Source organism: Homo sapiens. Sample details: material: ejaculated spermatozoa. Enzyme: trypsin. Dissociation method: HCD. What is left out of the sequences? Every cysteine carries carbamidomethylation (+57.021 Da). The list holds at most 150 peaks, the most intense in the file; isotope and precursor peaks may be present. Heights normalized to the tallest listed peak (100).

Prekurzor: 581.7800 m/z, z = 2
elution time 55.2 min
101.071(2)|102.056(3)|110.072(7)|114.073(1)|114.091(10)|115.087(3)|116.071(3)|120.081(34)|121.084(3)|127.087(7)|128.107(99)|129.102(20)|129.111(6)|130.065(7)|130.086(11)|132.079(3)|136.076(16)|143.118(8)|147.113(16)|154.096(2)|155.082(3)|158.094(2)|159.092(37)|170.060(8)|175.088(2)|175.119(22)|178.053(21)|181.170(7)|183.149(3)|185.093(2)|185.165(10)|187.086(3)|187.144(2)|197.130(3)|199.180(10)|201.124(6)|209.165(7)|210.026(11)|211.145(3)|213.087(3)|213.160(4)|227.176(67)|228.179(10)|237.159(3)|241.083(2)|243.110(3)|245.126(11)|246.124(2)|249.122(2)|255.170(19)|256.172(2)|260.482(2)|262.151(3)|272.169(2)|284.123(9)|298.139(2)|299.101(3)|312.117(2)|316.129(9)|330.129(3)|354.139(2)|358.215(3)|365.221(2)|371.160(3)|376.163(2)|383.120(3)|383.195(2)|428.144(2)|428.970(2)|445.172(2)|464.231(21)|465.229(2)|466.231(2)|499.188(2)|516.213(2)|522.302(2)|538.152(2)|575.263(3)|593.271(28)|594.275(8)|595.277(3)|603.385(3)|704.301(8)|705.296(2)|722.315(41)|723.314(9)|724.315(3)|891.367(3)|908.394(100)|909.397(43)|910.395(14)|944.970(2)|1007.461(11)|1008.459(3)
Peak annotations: 175.119 y1+ +R, 262.151 y2+ +S, 464.231 y4+ +AM, 593.271 y5+ +E, 722.315 y6+ +E, 908.394 y7+ +W, 1007.461 y8+ +V, 255.170 b2+ +[Acetyl]-LV, 158.094 y1-NH3+, 245.126 y2-NH3+, 376.163 y3-NH3+, 575.263 y5-H2O+, 704.301 y6-H2O+, 891.367 y7-NH3+, 237.159 b2-H2O+, 128.107 a1+, 227.176 a2+, 312.117 EEA-H2O internal, 316.129 WE internal, 330.129 EEA internal, 445.172 WEE internal, 516.213 WEEA internal, 102.056 Imm-E, 159.092 Imm-W, 129.111 a1+ iso1, 228.179 a2+ iso1, 256.172 b2+ iso1, 594.275 y5+ iso1, 595.277 y5+ iso2, 723.314 y6+ iso1, 724.315 y6+ iso2, 909.397 y7+ iso1, 910.395 y7+ iso2, 1008.459 y8+ iso1
Proposed sequence: [Acetyl]-LVWEEAMSR
Assignment confidence: 99%
PTMs: acetylation on the N-terminus; Monoisotopic mass: 1161.5488 Da; Bonds covered: 7 of 8; Protein match: Extracellular matrix protein 1 (ECM1, Q16610); Taxon: Homo sapiens; Neutral mass: 1161.545 Da